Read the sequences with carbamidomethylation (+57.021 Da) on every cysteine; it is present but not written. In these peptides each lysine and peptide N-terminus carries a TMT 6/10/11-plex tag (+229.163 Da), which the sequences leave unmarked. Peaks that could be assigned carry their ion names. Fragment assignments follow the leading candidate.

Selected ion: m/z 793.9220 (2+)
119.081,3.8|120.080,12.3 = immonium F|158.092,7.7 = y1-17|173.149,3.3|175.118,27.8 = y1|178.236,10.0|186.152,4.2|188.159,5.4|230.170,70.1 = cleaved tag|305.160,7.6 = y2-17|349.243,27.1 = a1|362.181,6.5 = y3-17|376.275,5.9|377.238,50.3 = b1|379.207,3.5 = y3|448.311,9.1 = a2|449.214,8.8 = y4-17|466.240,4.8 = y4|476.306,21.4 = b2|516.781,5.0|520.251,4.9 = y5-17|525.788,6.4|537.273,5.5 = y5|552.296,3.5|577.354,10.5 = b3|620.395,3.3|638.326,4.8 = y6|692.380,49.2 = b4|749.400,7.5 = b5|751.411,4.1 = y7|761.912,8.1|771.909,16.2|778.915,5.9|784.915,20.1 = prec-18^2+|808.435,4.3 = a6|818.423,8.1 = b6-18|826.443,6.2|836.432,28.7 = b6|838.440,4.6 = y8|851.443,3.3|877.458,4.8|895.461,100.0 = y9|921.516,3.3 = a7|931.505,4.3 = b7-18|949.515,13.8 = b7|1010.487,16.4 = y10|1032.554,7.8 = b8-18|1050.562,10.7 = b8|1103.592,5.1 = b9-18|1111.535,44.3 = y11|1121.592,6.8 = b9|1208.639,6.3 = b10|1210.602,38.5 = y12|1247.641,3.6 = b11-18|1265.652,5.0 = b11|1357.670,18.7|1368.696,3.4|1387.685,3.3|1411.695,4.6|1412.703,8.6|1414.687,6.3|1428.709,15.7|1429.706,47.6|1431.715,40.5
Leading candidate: FVTDGSLTASGFR [99%]
Elemental formula: C68[13C]4H112N17[15N]O22; Monoisotopic mass: 1585.8303 Da; Precursor error: -0.5 ppm; Bonds covered: 12 of 12; From protein: Cubilin (CUBN, A0ABI7YTC7); Taxon: Felis catus; Measured neutral mass: 1585.829 Da

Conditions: The sample material stems from Felis catus. Recorded for this sample: material: kidney cortex. Peptides were generated by digestion with trypsin. Spectra were acquired on Orbitrap Fusion Lumos.